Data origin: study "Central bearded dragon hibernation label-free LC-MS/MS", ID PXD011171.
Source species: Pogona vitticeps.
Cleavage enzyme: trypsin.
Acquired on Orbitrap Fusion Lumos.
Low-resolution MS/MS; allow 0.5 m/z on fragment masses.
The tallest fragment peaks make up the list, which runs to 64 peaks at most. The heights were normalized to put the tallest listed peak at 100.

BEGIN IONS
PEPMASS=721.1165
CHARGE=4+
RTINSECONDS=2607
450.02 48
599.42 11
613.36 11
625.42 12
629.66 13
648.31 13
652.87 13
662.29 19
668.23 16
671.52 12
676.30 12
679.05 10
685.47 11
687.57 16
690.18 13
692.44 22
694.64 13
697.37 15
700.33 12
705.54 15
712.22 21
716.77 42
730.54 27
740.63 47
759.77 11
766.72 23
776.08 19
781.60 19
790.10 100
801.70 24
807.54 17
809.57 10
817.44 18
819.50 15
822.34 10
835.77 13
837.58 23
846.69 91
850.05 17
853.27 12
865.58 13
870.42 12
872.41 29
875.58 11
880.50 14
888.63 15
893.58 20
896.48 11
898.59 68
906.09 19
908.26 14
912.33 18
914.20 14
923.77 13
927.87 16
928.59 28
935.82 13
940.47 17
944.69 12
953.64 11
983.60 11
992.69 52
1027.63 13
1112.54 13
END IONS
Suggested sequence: GGTRVQPEDGDHTEVIYEPATGRVIGK (confidence 0.99)
Molecular formula: C123H197N37O43 | Precursor error: +0.1 ppm | Intensity explained: 44% | Bonds covered: 12 of 26 | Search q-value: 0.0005 | From protein: 4-trimethylaminobutyraldehyde dehydrogenase isoform X1 (ALDH9A1, A0A6J0VAX6) | Residues: 39-65 | Organism: Pogona vitticeps
Identified fragments: 450.02 [y9^2], 599.42 [b6], 625.42 [b12^2], 716.77 [parent-H2O^4], 730.54 [y7], 740.63 [b14^2], 766.72 [y14^2], 790.10 [b15^2], 801.70 [y8], 846.69 [b16^2], 898.59 [y9], 940.47 [b9], 992.69 [b18^2], 1027.63 [y10], 1112.54 [b11]